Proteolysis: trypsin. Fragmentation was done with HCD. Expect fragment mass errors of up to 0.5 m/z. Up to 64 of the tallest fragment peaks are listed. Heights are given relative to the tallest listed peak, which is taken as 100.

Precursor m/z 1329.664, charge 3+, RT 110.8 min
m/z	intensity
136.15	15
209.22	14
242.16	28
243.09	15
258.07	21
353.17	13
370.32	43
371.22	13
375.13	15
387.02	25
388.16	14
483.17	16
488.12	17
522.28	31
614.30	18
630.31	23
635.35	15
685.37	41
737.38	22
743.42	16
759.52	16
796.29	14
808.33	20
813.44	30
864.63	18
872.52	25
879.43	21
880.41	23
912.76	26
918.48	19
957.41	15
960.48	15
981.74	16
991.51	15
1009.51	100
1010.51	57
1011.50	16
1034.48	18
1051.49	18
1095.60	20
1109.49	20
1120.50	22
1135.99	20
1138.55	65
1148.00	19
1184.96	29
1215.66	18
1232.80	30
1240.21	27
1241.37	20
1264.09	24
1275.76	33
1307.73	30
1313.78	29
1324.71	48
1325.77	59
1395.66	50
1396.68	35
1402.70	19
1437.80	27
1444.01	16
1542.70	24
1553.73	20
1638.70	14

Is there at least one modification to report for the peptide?
No, nothing to report.

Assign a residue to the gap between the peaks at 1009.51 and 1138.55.
The gap amounts to 129.04; the matching residue is glutamate (E) at residue mass 129.04.

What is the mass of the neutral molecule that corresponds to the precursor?
A neutral mass of 3985.970 Da follows from (m/z − 1.00728) × 3.

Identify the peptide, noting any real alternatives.
LQQLFIELTLKSEQEEYEAEGIAWEPVQYFNNK
Confidence: 99%
Alternatives: none found

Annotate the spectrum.
375.13 -> y_3, 522.28 -> y_4, 685.37 -> y_5, 813.44 -> y_6, 1009.51 -> y_8, 1138.55 -> y_9, 1324.71 -> y_10, 1395.66 -> y_11, 242.16 -> b_2, 370.32 -> b_3, 483.17 -> b_4, 630.31 -> b_5, 743.42 -> b_6, 872.52 -> b_7, 1240.21 -> b_21++, 796.29 -> y_6-NH3, 991.51 -> y_8-H2O, 353.17 -> b_3-NH3, 136.15 -> imm Y, 371.22 -> b_3 isotope, 1010.51 -> y_8 isotope, 1396.68 -> y_11 isotope

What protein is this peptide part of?
Unconventional myosin-Ic (Myo1c, Q9WTI7), residues 445 to 477.

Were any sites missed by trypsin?
1 in total, after K11.

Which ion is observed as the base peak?
The m/z 1009.51 peak is y_8, meaning the last 8 residues (PVQYFNNK), charge 1+.